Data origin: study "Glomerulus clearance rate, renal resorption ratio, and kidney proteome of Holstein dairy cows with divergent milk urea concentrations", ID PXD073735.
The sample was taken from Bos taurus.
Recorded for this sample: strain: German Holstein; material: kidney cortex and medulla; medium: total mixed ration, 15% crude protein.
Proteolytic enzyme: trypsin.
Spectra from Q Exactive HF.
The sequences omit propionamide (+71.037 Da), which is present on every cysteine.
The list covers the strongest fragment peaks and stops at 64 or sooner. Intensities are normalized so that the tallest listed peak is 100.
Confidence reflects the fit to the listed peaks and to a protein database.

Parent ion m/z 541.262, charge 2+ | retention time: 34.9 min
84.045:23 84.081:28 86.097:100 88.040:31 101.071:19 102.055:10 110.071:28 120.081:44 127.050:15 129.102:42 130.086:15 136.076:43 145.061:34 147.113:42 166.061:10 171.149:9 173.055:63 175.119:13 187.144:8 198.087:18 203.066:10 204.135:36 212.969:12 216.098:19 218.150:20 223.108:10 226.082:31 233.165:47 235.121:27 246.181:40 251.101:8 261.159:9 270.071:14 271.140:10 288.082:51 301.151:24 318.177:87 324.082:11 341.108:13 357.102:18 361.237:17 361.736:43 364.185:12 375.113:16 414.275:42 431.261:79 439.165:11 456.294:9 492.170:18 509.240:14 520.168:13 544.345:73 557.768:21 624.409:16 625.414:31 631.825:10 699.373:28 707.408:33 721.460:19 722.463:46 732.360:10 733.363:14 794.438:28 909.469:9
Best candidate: DGDSYIINGK, very high, 99%
PTMs: none
Formula: C46H72N12O18
Explained intensity: 54%
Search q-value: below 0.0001
Order not shown by the fragments: D1-G2
Peak identities:
imm. L/I: 86.097
y3: 318.177
y4: 431.261
y5: 544.345
b2: 173.055
b3: 288.082
imm. Y: 136.076
y1-18: 129.102
y1: 147.113
y2: 204.135
a2: 145.061
y6: 707.408
a1: 88.040
imm. K-17: 84.081
y7: 794.438
y3-17: 301.151
b4-18: 357.102
b4: 375.113
y1-17: 130.086
b3-18: 270.071
b5-18: 520.168
internal SYI: 364.185
internal DS: 203.066
internal SY-28: 223.108
y8: 909.469
internal SY: 251.101